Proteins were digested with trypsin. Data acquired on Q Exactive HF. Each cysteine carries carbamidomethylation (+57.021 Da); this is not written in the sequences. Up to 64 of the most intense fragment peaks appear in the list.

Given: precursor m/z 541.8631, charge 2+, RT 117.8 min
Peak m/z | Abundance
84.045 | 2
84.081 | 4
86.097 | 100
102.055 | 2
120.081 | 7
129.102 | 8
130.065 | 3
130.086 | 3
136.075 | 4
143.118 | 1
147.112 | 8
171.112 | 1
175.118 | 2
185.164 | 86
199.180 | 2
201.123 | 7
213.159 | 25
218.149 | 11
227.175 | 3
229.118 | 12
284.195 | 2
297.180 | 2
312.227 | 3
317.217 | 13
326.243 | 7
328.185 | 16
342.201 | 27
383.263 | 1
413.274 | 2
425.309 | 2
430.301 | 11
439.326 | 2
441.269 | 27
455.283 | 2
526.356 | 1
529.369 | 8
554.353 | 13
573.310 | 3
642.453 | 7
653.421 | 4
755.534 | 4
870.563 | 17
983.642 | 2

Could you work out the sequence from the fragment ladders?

Precursor m/z 541.8631, charge 2+, neutral mass 1081.712 Da.

Take water plus a proton (19.018) as the start and read the y series from the C-terminus:
y1 147.112: +128.094 = K
y2 218.149: +71.037 = A
y3 317.217: +99.068 = V
y4 430.301: +113.084 = L/I
y5 529.369: +99.068 = V
y6 642.453: +113.084 = L/I
y7 755.534: +113.081 = L/I
y8 870.563: +115.029 = D
y9 983.642: +113.079 = L/I
The last y ion falls 99.08 short of MH+, which corresponds to V

b ladder, read from the N-terminal end, beginning with a proton (1.007):
b2 213.159: +212.152 = possibly L/I + V (order not shown)
b3 328.185: +115.026 = D
b4 441.269: +113.084 = L/I
b5 554.353: +113.084 = L/I
b6 653.421: +99.068 = V

The matched peptide is VIDLLVIVAK, calculated mass 1081.711 Da. Telling L from I takes more than these masses.

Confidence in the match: 0.99
Ions assigned: 147.112 -> y1 +K, 218.149 -> y2 +A, 317.217 -> y3 +V, 430.301 -> y4 +I, 529.369 -> y5 +V, 642.453 -> y6 +L, 755.534 -> y7 +L, 870.563 -> y8 +D, 983.642 -> y9 +I, 213.159 -> b2 +VI, 328.185 -> b3 +D, 441.269 -> b4 +L, 554.353 -> b5 +L, 653.421 -> b6 +V, 129.102 -> y1-H2O, 130.086 -> y1-NH3, 201.123 -> y2-NH3, 413.274 -> y4-NH3, 185.164 -> a2, 526.356 -> a5, 143.118 -> VA-CO internal, 171.112 -> VA internal, 199.180 -> LL-CO internal, 227.175 -> LL internal, 229.118 -> ID internal, 284.195 -> IVA internal, 312.227 -> VIV internal, 326.243 -> LLV internal, 342.201 -> IDL internal, 383.263 -> VIVA internal, 425.309 -> LVIV internal, 439.326 -> LLVI internal, 455.283 -> IDLL internal, 84.081 -> immonium K-NH3, 86.097 -> immonium L/I